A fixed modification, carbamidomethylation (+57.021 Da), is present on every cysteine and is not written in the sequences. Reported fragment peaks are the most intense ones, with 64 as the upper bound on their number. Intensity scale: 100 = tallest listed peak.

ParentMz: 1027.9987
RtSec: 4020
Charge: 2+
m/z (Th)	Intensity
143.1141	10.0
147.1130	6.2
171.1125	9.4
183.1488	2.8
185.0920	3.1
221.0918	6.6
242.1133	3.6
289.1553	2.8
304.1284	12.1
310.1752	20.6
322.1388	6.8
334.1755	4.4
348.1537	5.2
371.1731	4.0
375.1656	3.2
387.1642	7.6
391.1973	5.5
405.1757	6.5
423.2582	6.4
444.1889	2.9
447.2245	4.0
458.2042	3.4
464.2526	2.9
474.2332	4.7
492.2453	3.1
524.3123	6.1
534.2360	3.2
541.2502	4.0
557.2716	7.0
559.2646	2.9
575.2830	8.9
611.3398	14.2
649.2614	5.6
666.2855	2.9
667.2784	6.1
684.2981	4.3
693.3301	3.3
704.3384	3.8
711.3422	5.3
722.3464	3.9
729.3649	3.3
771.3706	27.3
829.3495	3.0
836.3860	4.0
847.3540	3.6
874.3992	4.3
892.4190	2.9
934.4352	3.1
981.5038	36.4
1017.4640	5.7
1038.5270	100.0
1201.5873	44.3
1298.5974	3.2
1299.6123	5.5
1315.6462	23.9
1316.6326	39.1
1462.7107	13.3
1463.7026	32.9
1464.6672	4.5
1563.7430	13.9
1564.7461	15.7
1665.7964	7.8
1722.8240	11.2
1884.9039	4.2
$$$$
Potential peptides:
  AVYGTTFNYGPICSTIYK [firm]
Mods: only the fixed ones; Formula: C95H139N21O28S; Share of listed intensity explained: 66%; Bonds covered: 15 of 17; Source protein: Peptidase M14 domain-containing protein (SMACR_02021, A0A8S8ZUH1); Residues: 349-366; Taxon: Sordaria macrospora; Residues the ladder does not order: A1-V2, P11-I12
Interpreted peaks: {"y1": 147.1130, "y2": 310.1752, "y3": 423.2582, "y4": 524.3123, "y5": 611.3398, "y6": 771.3706, "y8": 981.5038, "y9": 1038.5270, "y10": 1201.5873, "y11": 1315.6462, "y12": 1462.7107, "y13": 1563.7430, "y16": 1884.9039, "b2": 171.1125, "b3": 334.1755, "b4": 391.1973, "b5": 492.2453, "b9": 1017.4640, "y11-NH3": 1298.5974, "y16-NH3^2+": 934.4352, "b5-H2O": 474.2332, "b6-H2O": 575.2830, "b7-H2O": 722.3464, "b8-H2O": 836.3860, "a5": 464.2526, "int. YG": 221.0918, "int. YGT-H2O": 304.1284, "int. YGT": 322.1388, "int. PIC": 371.1731, "int. PICS": 458.2042, "y13 isotope": 1564.7461}

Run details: Sample origin: Sordaria macrospora. Recorded for this sample: strain: R19027 (wild type); genotype: wild type; genome: PRJNA391581; material: mycelium; time: 7 days; medium: BMM liquid medium; method: trypsin digestion, pH 8. Peptides were produced with trypsin as the protease.